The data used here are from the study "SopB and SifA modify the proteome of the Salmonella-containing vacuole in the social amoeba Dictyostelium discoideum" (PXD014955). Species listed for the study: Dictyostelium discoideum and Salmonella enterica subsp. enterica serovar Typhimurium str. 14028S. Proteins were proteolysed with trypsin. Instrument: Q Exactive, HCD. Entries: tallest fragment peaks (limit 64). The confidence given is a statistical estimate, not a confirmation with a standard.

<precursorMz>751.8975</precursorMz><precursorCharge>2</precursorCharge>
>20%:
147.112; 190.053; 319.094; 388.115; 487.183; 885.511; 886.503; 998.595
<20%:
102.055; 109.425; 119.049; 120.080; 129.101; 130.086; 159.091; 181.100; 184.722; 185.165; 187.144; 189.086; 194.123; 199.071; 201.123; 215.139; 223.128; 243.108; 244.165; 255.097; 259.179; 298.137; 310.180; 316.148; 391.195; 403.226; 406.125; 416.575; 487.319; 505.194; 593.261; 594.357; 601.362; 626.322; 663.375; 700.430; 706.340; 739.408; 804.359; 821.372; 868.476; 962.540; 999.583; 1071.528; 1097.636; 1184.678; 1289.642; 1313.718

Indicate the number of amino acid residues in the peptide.
13 residues long.

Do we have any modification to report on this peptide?
Yes, the peptide has acetylation on the N-terminus and oxidation on M1.

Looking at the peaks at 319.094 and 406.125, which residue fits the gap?
With a residue mass of 87.032, serine (S) matches the gap of 87.031.

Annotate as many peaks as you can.
y1 +K at 147.11 | y4 +QVI at 487.32 | y5 +N at 601.36 | y6 +V at 700.43 | y8 +GQ at 885.51 | y9 +I at 998.60 | b1 +[Acetyl]-M[Oxidation] at 190.05 | b2 +E at 319.09 | b3 +S at 406.13 | b4 +V at 505.19 | y1-H2O at 129.10 | y1-NH3 at 130.09 | y8-NH3 at 868.48 | b2-CH4SO at 255.10 | b3-H2O at 388.12 | b4-H2O at 487.18 | int. NQ at 243.11 | int. ESV-H2O at 298.14 | int. ESV at 316.15 | immonium E at 102.06

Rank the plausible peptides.
1. [Acetyl]-M[Oxidation]ESVIGQVNQVIK: 0.99

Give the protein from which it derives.
Mannose-P-dolichol utilization defect 1 protein homolog (mpdu1, B0G0Z6, Dictyostelium discoideum), residues 1 to 13.

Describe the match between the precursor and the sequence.
Calc. m/z 751.8978, error -0.4 ppm.

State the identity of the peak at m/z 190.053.
The m/z 190.053 peak is b1, meaning the first residue (M), charge 1+.